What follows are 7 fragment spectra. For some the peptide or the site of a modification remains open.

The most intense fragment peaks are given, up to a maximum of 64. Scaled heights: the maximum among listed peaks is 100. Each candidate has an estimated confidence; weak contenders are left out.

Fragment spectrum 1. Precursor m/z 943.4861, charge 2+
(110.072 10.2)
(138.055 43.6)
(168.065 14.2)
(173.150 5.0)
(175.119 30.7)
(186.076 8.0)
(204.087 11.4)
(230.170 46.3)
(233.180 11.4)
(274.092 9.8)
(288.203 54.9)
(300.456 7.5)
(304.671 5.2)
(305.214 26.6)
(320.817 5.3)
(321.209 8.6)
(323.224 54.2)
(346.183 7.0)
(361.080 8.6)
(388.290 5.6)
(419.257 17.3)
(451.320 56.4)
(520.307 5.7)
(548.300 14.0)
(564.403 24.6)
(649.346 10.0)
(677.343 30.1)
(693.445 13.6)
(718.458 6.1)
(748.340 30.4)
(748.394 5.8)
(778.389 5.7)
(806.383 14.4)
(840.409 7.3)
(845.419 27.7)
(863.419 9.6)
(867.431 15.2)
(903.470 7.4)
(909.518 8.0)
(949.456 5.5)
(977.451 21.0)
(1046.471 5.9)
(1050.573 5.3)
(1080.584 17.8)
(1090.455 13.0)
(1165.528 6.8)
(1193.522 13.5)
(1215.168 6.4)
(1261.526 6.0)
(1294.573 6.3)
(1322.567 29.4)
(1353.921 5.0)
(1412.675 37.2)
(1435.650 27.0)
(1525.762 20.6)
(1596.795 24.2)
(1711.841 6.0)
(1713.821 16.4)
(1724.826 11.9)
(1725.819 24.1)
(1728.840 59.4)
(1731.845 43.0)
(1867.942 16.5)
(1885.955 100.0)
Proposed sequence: (tmtpro)-NEEEGNSEEIK(tmtpro)
Probability correct: 0.99
Alternatives: -
Precursor error: +0.8 ppm
Protein match: CAAX prenyl protease 1 homolog (ZMPSTE24, O75844)
Order not fixed by the main ion series: G5-N6, S7-E8
Fragment assignments: 451.320 = y1 | 564.403 = y2 | 693.445 = y3 | 909.518 = y5 | 1080.584 = y7 | 419.257 = b1 | 548.300 = b2 | 677.343 = b3 | 806.383 = b4 | 977.451 = b6 | 1193.522 = b8 | 1322.567 = b9 | 1435.650 = b10 | 1046.471 = b7-18 | 520.307 = a2 | 649.346 = a3 | 778.389 = a4 | 949.456 = a6 | 1165.528 = a8 | 1294.573 = a9 | 1885.955 = p | 305.214 = cleaved tag

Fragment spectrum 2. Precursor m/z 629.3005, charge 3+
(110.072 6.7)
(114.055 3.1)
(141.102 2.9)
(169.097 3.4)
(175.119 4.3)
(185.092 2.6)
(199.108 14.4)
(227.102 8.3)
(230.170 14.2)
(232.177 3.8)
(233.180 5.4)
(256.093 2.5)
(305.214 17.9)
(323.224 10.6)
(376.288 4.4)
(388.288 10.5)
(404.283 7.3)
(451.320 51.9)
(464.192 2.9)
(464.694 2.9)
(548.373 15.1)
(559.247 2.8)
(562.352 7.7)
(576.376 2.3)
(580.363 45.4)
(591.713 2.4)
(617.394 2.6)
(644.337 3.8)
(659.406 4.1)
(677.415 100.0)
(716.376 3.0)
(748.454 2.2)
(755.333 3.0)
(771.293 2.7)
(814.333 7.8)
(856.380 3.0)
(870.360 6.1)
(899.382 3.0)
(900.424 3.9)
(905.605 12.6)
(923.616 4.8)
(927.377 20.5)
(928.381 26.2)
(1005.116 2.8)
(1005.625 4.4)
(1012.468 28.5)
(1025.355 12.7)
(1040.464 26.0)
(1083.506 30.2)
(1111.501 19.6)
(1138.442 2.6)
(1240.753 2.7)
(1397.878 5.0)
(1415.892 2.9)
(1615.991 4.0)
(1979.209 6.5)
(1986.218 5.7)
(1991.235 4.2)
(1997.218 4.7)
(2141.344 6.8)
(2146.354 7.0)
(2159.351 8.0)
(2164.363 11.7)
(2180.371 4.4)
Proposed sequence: (ac)-AAS(ph)DTERDGLAPEK(tmtpro)
Probability correct: 0.75
Alternatives: (ac)-AASDT(ph)ERDGLAPEK(tmtpro), probability 0.20
The site of the modification is ambiguous.
Protein match: Arginine/serine-rich coiled-coil protein 2 (RSRC2, Q7L4I2)
Fragment assignments, taking the likeliest candidate: 451.320 = y1 | 580.363 = y2 | 677.415 = y3 | 748.454 = y4 | 114.055 = b1 | 185.092 = b2 | 1025.355 = b9 | 1138.442 = b10 | 562.352 = y2-18 | 659.406 = y3-18 | 755.333 = b7-98 | 870.360 = b8-98 | 927.377 = b9-98 | 464.192 = b9-98(2+) | 1040.464 = b10-98 | 1111.501 = b11-98 | 141.102 = int AP-28 | 169.097 = int AP | 199.108 = int PE-28 | 227.102 = int PE | 305.214 = cleaved tag | 464.694 = b9-98(2+) M+1

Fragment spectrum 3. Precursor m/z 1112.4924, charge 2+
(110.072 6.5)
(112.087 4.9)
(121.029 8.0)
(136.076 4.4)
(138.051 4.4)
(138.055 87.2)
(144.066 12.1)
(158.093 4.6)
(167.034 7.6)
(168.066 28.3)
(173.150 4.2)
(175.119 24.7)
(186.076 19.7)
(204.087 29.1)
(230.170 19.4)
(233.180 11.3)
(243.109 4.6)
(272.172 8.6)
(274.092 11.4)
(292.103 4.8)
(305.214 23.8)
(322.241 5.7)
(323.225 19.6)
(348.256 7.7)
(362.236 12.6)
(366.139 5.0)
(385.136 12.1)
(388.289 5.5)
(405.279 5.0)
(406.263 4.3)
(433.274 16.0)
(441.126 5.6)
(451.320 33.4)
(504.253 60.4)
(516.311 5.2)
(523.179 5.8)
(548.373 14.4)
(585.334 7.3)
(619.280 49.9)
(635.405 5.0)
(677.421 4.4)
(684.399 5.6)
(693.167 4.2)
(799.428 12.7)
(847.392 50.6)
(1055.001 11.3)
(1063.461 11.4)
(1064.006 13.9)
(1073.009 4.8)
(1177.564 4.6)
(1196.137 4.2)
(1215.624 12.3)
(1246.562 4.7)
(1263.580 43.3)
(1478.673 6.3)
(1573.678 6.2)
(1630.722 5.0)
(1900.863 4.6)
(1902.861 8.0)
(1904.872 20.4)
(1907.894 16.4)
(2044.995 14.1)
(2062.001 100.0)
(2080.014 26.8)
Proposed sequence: (tmtpro)-GAM(ox)S(ph)VDSITDLDDNQSR
Probability correct: 0.99
Alternatives: -
Precursor error: +0.7 ppm
Protein match: Rho GTPase-activating protein 6 (ARHGAP6, O43182)
Order not fixed by the main ion series: M3-D6, S7-I8, T9-D10, L11-D12, N14-S16
Fragment assignments: 175.119 = y1 | 504.253 = y4 | 619.280 = y5 | 847.392 = y7 | 1063.461 = y9 | 1263.580 = y11 | 362.236 = b1 | 433.274 = b2 | 158.093 = y1-17 | 1246.562 = y11-17 | 516.311 = b3-64 | 405.279 = a2 | 112.087 = imm R-17 | 305.214 = cleaved tag

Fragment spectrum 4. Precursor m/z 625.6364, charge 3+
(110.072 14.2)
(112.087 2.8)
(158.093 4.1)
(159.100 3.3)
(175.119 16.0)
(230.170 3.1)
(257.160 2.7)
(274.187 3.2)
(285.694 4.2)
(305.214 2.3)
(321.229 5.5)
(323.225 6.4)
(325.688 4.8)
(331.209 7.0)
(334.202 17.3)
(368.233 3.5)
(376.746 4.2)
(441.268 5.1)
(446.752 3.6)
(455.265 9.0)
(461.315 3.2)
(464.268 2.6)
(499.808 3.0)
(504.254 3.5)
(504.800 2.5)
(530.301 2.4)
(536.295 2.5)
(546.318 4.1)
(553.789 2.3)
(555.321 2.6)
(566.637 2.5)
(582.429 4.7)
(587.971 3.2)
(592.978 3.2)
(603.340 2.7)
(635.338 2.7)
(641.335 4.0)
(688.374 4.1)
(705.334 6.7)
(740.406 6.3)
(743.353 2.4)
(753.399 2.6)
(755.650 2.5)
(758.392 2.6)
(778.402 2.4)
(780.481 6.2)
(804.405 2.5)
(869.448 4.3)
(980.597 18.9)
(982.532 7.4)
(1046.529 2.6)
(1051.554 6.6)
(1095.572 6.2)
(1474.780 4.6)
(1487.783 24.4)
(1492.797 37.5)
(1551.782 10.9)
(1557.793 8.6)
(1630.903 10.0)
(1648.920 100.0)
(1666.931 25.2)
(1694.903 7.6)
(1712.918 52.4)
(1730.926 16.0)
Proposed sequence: (tmtpro)-RHS(ph)LEVM(ox)NSM(ox)VR
Probability correct: 0.99
Alternatives: -
Precursor error: +0.5 ppm
Protein match: Tyrosine-protein phosphatase non-receptor type 14 (PTPN14, Q15678)
Order not fixed by the main ion series: H2-E5, M7-M10
Fragment assignments: 175.119 = y1 | 274.187 = y2 | 461.315 = b1 | 504.254 = b5(2+) | 553.789 = b6(2+) | 158.093 = y1-17 | 257.160 = y2-17 | 705.334 = y6-64 | 804.405 = y7-64 | 1046.529 = y9-64 | 334.202 = b3-98(2+) | 780.481 = b4-98 | 455.265 = b5-98(2+) | 504.800 = b6-98(2+) | 635.338 = b8-98(2+) | 592.978 = p-98(3+) | 110.072 = imm H | 112.087 = imm R-17 | 305.214 = cleaved tag

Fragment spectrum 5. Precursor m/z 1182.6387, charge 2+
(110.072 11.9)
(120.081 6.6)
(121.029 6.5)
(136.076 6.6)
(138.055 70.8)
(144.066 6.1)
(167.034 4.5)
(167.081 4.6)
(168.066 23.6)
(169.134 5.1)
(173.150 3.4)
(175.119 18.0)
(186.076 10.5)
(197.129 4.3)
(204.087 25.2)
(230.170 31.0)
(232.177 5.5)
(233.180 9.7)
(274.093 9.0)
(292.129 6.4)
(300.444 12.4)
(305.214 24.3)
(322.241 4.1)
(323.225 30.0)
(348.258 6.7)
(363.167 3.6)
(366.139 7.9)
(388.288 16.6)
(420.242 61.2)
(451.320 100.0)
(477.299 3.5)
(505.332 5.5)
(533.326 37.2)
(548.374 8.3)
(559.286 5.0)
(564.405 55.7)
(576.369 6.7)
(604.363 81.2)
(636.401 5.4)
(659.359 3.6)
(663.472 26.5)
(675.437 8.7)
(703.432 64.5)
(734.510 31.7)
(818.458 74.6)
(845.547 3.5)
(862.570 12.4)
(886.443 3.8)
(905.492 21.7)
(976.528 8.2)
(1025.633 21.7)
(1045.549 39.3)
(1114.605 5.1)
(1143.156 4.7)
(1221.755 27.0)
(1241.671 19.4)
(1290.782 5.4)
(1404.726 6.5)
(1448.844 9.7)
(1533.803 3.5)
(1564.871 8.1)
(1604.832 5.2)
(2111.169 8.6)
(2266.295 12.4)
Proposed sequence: (tmtpro)-DLAVDSAS(ph)PVYQAVIK(tmtpro)
Probability correct: 0.99
Alternatives: -
Precursor error: -0.3 ppm
Protein match: LIM domain-binding protein 3 (LDB3, O75112)
Order not fixed by the main ion series: P9-V10
Fragment assignments: 451.320 = y1 | 564.405 = y2 | 663.472 = y3 | 734.510 = y4 | 862.570 = y5 | 1025.633 = y6 | 1221.755 = y8 | 420.242 = b1 | 533.326 = b2 | 604.363 = b3 | 703.432 = b4 | 818.458 = b5 | 905.492 = b6 | 976.528 = b7 | 845.547 = y5-17 | 1290.782 = y9-98 | 1448.844 = y11-98 | 1045.549 = b8-98 | 1241.671 = b10-98 | 1404.726 = b11-98 | 505.332 = a2 | 576.369 = a3 | 675.437 = a4 | 169.134 = int PV-28 | 197.129 = int PV | 292.129 = int YQ | 363.167 = int YQA | 559.286 = int PVYQA | 136.076 = imm Y | 305.214 = cleaved tag

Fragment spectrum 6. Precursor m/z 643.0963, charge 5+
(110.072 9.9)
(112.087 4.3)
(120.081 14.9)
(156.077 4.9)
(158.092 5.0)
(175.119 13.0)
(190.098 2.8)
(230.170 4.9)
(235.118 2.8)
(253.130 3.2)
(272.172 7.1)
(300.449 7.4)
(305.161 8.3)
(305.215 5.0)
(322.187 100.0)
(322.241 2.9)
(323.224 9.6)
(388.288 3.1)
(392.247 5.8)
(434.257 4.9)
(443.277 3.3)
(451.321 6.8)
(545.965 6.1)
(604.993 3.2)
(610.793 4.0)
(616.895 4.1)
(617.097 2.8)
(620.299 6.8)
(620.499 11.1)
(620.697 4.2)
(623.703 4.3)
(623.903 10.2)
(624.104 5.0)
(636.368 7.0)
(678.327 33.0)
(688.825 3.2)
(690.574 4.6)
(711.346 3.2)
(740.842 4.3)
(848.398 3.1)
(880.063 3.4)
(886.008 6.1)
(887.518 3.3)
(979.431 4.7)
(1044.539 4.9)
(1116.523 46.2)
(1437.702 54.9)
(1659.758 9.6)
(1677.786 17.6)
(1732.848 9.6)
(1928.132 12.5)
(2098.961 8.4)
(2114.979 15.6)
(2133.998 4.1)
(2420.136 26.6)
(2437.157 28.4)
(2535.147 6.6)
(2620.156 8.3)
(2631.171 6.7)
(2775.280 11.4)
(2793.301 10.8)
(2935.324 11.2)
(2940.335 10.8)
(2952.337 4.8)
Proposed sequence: (tmtpro)-EEDFRRPS(ph)EEDFRRPWEEDFR
Probability correct: 0.90
Alternatives: -
Precursor error: -0.9 ppm
Protein match: RNA-binding protein 12B (RBM12B, Q8IXT5)
Order not fixed by the main ion series: E2-D3, F4-D11, F12-D19
Fragment assignments: 175.119 = y1 | 322.187 = y2 | 1437.702 = y10 | 434.257 = b1 | 678.327 = b3 | 158.092 = y1-17 | 305.161 = y2-17 | 1116.523 = y8-18 | 2631.171 = y19-18 | 112.087 = imm R-17 | 120.081 = imm F | 305.215 = cleaved tag

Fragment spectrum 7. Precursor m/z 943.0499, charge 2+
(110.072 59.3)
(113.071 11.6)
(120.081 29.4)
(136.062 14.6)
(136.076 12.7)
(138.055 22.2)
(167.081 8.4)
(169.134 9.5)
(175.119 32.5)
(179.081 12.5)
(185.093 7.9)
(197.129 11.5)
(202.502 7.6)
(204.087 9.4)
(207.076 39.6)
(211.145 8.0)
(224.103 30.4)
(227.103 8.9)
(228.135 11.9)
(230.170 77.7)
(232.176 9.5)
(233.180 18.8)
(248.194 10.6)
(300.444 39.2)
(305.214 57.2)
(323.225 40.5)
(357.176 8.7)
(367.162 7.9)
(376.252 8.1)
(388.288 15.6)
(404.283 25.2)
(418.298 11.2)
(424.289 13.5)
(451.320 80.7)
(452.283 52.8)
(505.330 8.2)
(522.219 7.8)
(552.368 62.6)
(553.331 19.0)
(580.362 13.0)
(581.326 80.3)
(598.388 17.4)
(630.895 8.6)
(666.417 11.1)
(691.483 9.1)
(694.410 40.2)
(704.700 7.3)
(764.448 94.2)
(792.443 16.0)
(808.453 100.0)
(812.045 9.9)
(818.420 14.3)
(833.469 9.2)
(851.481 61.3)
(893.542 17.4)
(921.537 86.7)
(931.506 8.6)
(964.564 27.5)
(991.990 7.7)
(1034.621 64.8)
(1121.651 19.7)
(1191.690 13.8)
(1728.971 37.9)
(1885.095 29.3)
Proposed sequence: (tmtpro)-FEINLISPDTK(tmtpro)
Probability correct: 0.99
Alternatives: -
Precursor error: -0.1 ppm
Protein match: TBC1 domain family member 4 (TBC1D4, O60343)
Order not fixed by the main ion series: P8-D9
Fragment assignments: 451.320 = y1 | 552.368 = y2 | 764.448 = y4 | 851.481 = y5 | 964.564 = y6 | 1191.690 = y8 | 452.283 = b1 | 581.326 = b2 | 694.410 = b3 | 808.453 = b4 | 921.537 = b5 | 1034.621 = b6 | 1121.651 = b7 | 833.469 = y5-18 | 424.289 = a1 | 553.331 = a2 | 666.417 = a3 | 893.542 = a5 | 1885.095 = p | 167.081 = int SP-18 | 185.093 = int SP | 228.135 = int IN | 357.176 = int EIN | 120.081 = imm F | 305.214 = cleaved tag

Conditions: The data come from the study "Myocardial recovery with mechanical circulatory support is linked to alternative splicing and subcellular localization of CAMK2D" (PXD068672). Taxonomy: Homo sapiens. Protein cleavage by trypsin. Instrument used: Q Exactive HF-X. Fragments with a clear isotope pattern were recalculated as singly charged ions.